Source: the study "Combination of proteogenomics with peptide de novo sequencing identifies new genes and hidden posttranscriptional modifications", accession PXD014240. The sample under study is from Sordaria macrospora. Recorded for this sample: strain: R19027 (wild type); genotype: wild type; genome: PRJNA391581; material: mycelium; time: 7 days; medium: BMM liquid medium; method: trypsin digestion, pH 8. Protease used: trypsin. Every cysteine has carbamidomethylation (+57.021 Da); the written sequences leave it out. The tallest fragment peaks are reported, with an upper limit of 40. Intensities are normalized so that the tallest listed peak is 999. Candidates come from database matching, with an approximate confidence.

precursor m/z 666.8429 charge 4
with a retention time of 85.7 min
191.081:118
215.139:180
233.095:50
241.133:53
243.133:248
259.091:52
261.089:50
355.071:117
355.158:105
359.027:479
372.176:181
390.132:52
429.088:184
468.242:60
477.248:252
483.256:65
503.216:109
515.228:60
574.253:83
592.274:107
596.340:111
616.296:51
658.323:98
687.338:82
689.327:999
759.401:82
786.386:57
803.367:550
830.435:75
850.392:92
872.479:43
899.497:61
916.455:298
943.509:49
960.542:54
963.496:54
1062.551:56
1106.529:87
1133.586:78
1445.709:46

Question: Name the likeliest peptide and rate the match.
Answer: IEEMLAYLKPEQLW(+3.99)INPDCGLK
Posterior probability: 0.90

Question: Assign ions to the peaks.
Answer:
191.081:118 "unknown"
215.139:180 "a2"
233.095:50 "int(EM-CO)"
241.133:53 "unknown"
243.133:248 "b2"
259.091:52 "int(EE)"
261.089:50 "int(EM)"
355.071:117 "unknown"
355.158:105 "int(PEQ)"
359.027:479 "unknown"
372.176:181 "b3"
390.132:52 "int(EEM)"
429.088:184 "unknown"
468.242:60 "int(PEQL)"
477.248:252 "y4"
483.256:65 "int(KPEQ)"
503.216:109 "b4"
515.228:60 "unknown"
574.253:83 "unknown"
592.274:107 "y5"
596.340:111 "unknown"
616.296:51 "b5"
658.323:98 "unknown"
687.338:82 "b6"
689.327:999 "y6"
759.401:82 "unknown"
786.386:57 "unknown"
803.367:550 "y7"
830.435:75 "unknown"
850.392:92 "b7"
872.479:43 "unknown"
899.497:61 "unknown"
916.455:298 "y8"
943.509:49 "unknown"
960.542:54 "unknown"
963.496:54 "unknown"
1062.551:56 "unknown"
1106.529:87 "y9"
1133.586:78 "unknown"
1445.709:46 "unknown"

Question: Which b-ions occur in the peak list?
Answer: b2, b3, b4, b5, b6 and b7.

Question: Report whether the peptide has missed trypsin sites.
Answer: There are none.

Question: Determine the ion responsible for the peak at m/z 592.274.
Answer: Identity of m/z 592.274: y5 - the last 5 residues (DCGLK), charge 1+.

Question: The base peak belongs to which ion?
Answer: It is y6 at m/z 689.327: the last 6 residues (PDCGLK), charge 1+.